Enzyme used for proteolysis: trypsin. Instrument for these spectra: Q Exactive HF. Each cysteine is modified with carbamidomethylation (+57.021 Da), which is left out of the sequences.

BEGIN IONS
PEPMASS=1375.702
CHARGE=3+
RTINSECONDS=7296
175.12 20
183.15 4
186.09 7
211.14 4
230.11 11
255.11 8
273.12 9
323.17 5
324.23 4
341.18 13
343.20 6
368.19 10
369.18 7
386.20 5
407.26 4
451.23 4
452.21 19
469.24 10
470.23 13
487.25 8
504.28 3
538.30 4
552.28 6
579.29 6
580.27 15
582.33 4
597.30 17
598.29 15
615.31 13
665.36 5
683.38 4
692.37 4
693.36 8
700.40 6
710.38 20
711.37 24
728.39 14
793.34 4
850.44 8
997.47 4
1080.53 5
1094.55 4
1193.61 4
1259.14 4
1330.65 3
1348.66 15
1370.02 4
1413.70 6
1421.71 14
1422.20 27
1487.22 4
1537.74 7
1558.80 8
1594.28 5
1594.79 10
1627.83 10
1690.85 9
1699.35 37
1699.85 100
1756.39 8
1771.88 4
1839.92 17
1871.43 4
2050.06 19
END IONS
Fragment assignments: {"y(1) +R": 175.12, "y(4) +YVD": 552.28, "y(5) +I": 665.36, "y(7) +GQ": 850.44, "y(9) +TE": 1080.53, "y(10) +I": 1193.61, "y(12) +GY": 1413.70, "y(14) +LT": 1627.83, "y(16) +PD": 1839.92, "y(18) +PI": 2050.06, "y(25)^2+": 1421.71, "y(26)^2+ +M": 1487.22, "y(27)^2+ +T": 1537.74, "y(28)^2+ +L": 1594.28, "y(30)^2+ +PI": 1699.35, "b(2) +QG": 186.09, "b(3) +S": 273.12, "b(4) +I": 386.20, "b(5) +T": 487.25, "b(6) +Q": 615.31, "b(7) +I": 728.39, "y(30)-NH3^2+": 1690.85, "b(3)-H2O": 255.11, "b(4)-H2O": 368.19, "b(4)-NH3": 369.18, "b(5)-H2O": 469.24, "b(5)-NH3": 470.23, "b(6)-H2O": 597.30, "b(7)-H2O": 710.38, "b(7)-NH3": 711.37, "a(7)": 700.40, "prec-NH3^3+": 1370.02, "int. IP-CO": 183.15, "int. IP": 211.14, "int. TQ": 230.11, "int. IPI": 324.23, "int. ITQ": 343.20, "int. QIYV": 504.28, "y(25)^2+ M+1": 1422.20, "y(28)^2+ M+1": 1594.79, "y(30)^2+ M+1": 1699.85}
Interpretation: QGSITQIPILTMPNDDITHPIPDLTGYITEGQIYVDR - confident
Modifications: none
Molecular formula: C183H290N46O60S
Theoretical neutral mass: 4124.0776 Da
Measured neutral mass: 4124.084 Da